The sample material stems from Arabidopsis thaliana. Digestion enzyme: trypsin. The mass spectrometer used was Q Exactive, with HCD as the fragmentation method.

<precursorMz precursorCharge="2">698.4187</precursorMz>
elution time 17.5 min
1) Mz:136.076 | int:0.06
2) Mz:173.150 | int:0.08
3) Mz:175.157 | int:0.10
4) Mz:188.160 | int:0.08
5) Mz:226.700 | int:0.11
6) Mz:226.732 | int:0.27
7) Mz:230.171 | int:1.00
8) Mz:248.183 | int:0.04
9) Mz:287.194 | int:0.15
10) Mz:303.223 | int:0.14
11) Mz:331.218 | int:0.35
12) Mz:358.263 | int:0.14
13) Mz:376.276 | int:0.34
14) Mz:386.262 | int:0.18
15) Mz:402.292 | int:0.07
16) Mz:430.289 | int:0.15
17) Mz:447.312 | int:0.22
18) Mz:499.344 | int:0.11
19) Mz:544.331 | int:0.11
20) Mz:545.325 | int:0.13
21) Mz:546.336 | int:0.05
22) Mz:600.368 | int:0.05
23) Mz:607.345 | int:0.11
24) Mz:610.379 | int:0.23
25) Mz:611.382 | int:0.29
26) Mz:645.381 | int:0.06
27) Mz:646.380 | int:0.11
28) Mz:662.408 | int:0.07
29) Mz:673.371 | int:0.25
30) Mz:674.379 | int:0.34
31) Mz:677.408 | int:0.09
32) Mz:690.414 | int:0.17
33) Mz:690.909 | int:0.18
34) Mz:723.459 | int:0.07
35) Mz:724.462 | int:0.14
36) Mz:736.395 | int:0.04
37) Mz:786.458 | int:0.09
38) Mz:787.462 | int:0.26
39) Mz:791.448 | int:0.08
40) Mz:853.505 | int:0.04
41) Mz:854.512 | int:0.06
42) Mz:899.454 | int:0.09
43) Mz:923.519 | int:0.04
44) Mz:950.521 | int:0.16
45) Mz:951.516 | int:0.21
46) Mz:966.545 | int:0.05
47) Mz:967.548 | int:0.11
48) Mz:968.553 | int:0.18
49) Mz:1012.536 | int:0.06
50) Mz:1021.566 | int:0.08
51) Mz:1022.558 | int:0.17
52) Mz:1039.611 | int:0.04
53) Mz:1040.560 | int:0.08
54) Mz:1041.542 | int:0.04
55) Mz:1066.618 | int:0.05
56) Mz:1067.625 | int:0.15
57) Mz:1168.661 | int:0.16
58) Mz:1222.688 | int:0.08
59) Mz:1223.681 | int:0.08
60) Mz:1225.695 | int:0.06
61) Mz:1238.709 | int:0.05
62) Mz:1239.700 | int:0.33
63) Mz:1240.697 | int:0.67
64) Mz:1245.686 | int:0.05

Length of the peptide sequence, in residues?
The peptide is 8 residues long.

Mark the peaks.
376.276 y1 | 447.312 y2 | 610.379 y3 | 723.459 y4 | 966.545 y6 | 331.218 b1 | 430.289 b2 | 544.331 b3 | 673.371 b4 | 786.458 b5 | 358.263 y1-H2O | 303.223 a1 | 402.292 a2 | 645.381 a4 | 136.076 imm(Y) | 230.171 intact tag

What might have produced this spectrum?
(tmt)-TVNEIYAK(tmt)
Est. probability: 0.90

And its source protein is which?
Reactive Intermediate Deaminase A, chloroplastic (RIDA, Q94JQ4), residues 149 to 156 (not unique: other genes encoding it, 1).

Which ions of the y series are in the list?
y1, y2, y3, y4 and y6.

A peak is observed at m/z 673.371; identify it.
The annotation at m/z 673.371 is b4, which stands for the first 4 residues (TVNE), charge 1+.

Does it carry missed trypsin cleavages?
Missed sites: 0.